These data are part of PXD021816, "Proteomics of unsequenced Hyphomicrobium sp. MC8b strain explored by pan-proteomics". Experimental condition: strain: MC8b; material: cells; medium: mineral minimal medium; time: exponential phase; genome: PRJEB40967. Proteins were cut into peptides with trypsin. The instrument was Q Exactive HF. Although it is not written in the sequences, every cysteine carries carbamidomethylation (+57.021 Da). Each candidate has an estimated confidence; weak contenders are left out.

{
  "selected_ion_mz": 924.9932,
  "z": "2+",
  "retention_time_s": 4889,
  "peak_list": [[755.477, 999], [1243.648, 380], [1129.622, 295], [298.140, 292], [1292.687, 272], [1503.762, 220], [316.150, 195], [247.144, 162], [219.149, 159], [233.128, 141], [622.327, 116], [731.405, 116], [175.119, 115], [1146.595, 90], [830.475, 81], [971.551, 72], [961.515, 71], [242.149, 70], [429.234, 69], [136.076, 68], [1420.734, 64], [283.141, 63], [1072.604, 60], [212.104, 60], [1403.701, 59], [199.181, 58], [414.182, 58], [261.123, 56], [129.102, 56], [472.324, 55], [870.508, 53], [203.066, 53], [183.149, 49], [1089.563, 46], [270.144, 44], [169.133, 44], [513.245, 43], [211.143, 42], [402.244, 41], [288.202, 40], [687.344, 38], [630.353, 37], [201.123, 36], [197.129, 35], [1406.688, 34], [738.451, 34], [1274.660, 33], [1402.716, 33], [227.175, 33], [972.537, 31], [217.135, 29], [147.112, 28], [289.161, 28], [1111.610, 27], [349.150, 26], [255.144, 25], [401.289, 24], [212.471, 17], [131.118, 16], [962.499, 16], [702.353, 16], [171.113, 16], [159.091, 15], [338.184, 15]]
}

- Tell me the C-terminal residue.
  R, that is, arginine.

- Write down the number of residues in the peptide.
  18 residues in total.

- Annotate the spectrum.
  Imm-Y (136.076); y1 (175.119); int(PGG) (212.104); a2 (219.149); b2 (247.144); int(PGGA) (283.141); y3 (289.161); y4 (402.244); int(PGGAM) (414.182); int(VTVQ[Deamidated]) (429.234); y13++ (622.327); y6 (630.353); y7 (731.405); y8 (830.475); y9 (961.515); y11 (1089.563); y12 (1146.595); y13 (1243.648); y15 (1503.762)

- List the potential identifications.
  * FVVPYPGGAMVTVQ[Deamidated]IGGR [confident, 98%]

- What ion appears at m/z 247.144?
  Identity of m/z 247.144: b2 - the first 2 residues (FV), charge 1+.

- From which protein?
  GDSL-like Lipase/Acylhydrolase family protein (SAMN04488557_1807, A0A1I7NEC0, Hyphomicrobium facile), residues 183 to 200.